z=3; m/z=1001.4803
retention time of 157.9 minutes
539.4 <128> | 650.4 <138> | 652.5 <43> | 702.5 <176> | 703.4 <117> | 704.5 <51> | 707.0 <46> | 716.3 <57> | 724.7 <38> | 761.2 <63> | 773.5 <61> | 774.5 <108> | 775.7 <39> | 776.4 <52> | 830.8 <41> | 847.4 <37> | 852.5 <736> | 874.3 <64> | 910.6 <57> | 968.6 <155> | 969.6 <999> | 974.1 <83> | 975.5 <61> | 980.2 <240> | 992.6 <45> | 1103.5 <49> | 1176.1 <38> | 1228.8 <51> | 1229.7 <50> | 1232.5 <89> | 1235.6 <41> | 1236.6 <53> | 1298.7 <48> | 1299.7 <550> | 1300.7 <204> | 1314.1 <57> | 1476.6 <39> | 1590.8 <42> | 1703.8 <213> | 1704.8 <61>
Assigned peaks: y2 (539.4), y8^2 (650.4), y3 (652.5), y9^2 (707.0), b4 (716.3), b5 (847.4), b12^2 (852.5), y5 (910.6), b6 (975.5), b7 (1103.5), b17^2 (1176.1), b18^2 (1232.5), y8 (1299.7), y8 M+1 (1300.7), b19^2 (1314.1), b10 (1476.6), b11 (1590.8), b12 (1703.8), b12 M+1 (1704.8)
First choice: (+229.16)-DELEMQQDEENLPYEEEIYK(+229.16) (0.99)
Modified residues: a TMT 6/10/11-plex tag on the N-terminus and a TMT 6/10/11-plex tag on K20
Chemical formula: C125[13C]8H202N26[15N]2O48S
Precursor error: +1.2 ppm
Cleavages seen: 11 of 19
Taxon: Homo sapiens
Order taken from the database: D1-E4, D8-E10, P13-E15

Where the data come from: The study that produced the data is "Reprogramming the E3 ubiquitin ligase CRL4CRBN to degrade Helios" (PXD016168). The sample originates from Homo sapiens. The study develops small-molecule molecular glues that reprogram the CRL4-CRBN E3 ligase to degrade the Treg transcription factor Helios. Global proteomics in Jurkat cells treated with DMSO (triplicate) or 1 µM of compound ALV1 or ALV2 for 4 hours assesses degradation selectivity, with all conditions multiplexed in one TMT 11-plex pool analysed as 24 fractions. Recorded for this sample: run type: fraction series; strain: Jurkat; material: cells; health: T-cell acute lymphoblastic leukemia cell line; time: 4 hours; tmt channels: vehicle (DMSO) x3, ALV1 1 µM, ALV2 1 µM; fraction: 13. Digestion enzyme: trypsin. Mass spectrometer: Orbitrap Fusion Lumos. Fragmentation method: CID. MS2 resolution: low (0.5 m/z tolerance).